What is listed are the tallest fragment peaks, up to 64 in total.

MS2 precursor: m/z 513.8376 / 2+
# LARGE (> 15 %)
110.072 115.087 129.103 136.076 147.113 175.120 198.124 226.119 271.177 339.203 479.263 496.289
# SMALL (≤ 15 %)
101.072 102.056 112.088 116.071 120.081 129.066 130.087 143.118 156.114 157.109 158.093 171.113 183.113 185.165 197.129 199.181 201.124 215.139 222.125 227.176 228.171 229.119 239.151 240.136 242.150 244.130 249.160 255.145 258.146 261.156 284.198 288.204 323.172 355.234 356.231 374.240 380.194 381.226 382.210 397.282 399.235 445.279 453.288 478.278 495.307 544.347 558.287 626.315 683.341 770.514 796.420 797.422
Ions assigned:
147.113 y1+ +K
261.156 y2+ +N
374.240 y3+ +I
445.279 y4+ +A
544.347 y5+ +V
770.514 y7+ +LI
129.103 y1-H2O+
130.087 y1-NH3+
244.130 y2-NH3+
356.231 y3-H2O+
239.151 b2-H2O+
240.136 b2-NH3+
101.072 imm Q
Interpretation: KQLIVAINK
P(correct): 0.90
Formula: C47H87N13O12; Precursor error: +0.9 ppm; Share of listed intensity explained: 18%; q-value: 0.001; Source protein: Elongation factor 1-alpha (tef-1, Q01372); Protein positions: 147-155; Organism: Neurospora crassa; Neutral mass: 1025.661 Da; Termini: one end was not made by the enzyme; Residues whose order the peaks leave open: K1-Q2

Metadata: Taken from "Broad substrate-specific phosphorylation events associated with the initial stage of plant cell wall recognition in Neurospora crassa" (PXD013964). Sample source (organism): Neurospora crassa. Recorded for this sample: strain: FGSC 2489; genotype: wild type; medium: Vogel's salts, pre-grown on 2% sucrose; treatment: cellobiose; dose: 0.5%; time: 2 minute. Enzyme used for proteolysis: trypsin. Acquired on Q Exactive.